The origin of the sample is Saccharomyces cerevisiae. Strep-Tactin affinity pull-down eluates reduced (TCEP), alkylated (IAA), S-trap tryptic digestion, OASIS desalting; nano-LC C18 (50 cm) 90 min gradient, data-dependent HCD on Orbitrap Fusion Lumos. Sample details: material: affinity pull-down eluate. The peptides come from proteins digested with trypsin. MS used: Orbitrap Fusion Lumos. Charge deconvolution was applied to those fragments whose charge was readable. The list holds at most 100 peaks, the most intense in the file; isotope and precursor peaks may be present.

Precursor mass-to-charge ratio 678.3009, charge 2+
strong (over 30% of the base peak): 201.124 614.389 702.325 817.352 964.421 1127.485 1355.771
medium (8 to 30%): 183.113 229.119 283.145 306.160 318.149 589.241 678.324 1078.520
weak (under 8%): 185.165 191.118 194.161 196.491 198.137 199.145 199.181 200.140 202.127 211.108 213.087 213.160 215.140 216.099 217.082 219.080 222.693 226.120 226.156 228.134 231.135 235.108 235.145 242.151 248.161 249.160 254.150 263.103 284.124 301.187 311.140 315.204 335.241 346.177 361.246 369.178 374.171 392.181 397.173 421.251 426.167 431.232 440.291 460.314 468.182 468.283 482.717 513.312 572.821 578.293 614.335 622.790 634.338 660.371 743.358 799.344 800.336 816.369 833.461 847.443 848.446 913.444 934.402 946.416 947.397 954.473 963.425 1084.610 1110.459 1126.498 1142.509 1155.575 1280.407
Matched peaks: a2 at 201.124, a2 M+1 at 202.127, b2-H2O at 211.108, b2 at 229.119, internal FD-CO at 235.108, internal FD at 263.103, internal YF-CO at 283.145, y2 at 306.160, internal YF at 311.140, b3-H2O at 374.171, b3 at 392.181, internal LN(-17.03)GE at 397.173, internal YFD at 426.167, y8²⁺ at 482.717, y5 at 589.241, y6 at 702.325, y7-H2O at 799.344, y7 at 817.352, y8-H2O at 946.416, y8-NH3 at 947.397, y8 at 964.421, y9-NH3 at 1110.459, y9 at 1127.485
Candidate sequences:
#1 EVYFDLN(-17.03)GEMR | 70%
Precursor neutral mass: 1354.587 Da